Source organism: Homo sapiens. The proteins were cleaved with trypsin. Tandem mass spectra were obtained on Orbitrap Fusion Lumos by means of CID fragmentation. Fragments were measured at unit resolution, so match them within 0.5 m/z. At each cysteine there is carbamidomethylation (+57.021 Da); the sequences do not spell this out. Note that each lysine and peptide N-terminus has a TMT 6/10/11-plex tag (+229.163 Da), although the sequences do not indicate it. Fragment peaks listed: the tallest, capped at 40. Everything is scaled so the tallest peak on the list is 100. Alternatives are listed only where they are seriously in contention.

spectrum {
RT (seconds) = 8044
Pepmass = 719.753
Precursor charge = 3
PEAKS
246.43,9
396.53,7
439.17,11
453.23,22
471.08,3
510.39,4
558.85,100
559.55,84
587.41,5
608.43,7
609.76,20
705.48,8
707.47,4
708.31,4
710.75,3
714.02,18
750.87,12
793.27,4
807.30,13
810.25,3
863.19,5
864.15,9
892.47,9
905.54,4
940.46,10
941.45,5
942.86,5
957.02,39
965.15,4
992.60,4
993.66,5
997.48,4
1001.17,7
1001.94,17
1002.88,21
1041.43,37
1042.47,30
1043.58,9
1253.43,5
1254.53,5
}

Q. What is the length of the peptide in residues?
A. Length: 16 residues.

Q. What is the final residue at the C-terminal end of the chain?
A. The residue is arginine (R).

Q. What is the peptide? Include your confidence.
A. GFKLPDTPQGLLGEAR - confident

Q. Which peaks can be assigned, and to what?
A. y9 (940.46) | y9++ (471.08) | y10 (1041.43) | y12 (1253.43) | b3++ (396.53) | b4++ (453.23) | b6++ (558.85) | b7++ (609.76) | b10++ (750.87) | b11++ (807.30) | b13++ (892.47) | b14++ (957.02) | parent-H2O+++ (714.02) | y9 M+1 (941.45) | y10 M+1 (1042.47) | y12 M+1 (1254.53)

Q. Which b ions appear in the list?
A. b3, b4, b6, b7, b10, b11, b13 and b14.